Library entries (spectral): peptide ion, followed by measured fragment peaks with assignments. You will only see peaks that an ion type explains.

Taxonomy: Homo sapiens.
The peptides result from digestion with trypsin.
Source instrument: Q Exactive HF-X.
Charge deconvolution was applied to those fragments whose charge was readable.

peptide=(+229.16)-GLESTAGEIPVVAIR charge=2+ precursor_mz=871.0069
- 230.170 = 100 "whole tag"
- 974.499 = 64 "b8"
- 175.119 = 49 "y1"
- 1087.583 = 46 "b9"
- 529.318 = 34 "b3"
- 287.192 = 31 "b1"
- 1212.695 = 24 "y12"
- 372.280 = 24 "a2"
- 400.275 = 23 "b2"
- 654.429 = 22 "y6"
- 767.514 = 22 "y7"
- 296.197 = 19 "PVV internal"
- 197.128 = 18 "PV internal"
- 367.234 = 17 "PVVA internal"
- 845.456 = 16 "b7"
- 1341.736 = 16 "y13"
- 717.397 = 15 "b5"
- 1024.616 = 15 "y10"
- 616.350 = 14 "b4"
- 788.436 = 14 "b6"
- 169.133 = 13 "PV-28 internal"
- 501.323 = 12 "a3"
- 1125.663 = 10 "y11"
- 946.503 = 10 "a8"
- 271.176 = 9 "y2-17"
- 359.239 = 9 "y3"
Chance of being right: 0.99

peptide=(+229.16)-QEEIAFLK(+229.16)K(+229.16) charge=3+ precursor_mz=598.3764
- 1793.115 = 100 "parent"
- 230.170 = 24 "whole tag"
- 376.276 = 12 "y1"
- 616.314 = 9 "b3"
- 1435.891 = 7 "y8"
- 1064.724 = 7 "y5"
- 993.687 = 6 "y4"
- 800.434 = 6 "b5"
- 1177.808 = 6 "y6"
- 358.229 = 6 "b1"
- 487.271 = 5 "b2"
- 846.618 = 5 "y3"
- 729.399 = 4 "b4"
- 1306.849 = 4 "y7"
- 947.505 = 4 "b6"
- 733.534 = 4 "y2"
- 330.234 = 4 "a1"
- 1417.845 = 4 "b8"
- 120.081 = 2 "immonium F"
- 1060.586 = 2 "b7"
Chance of being right: 0.99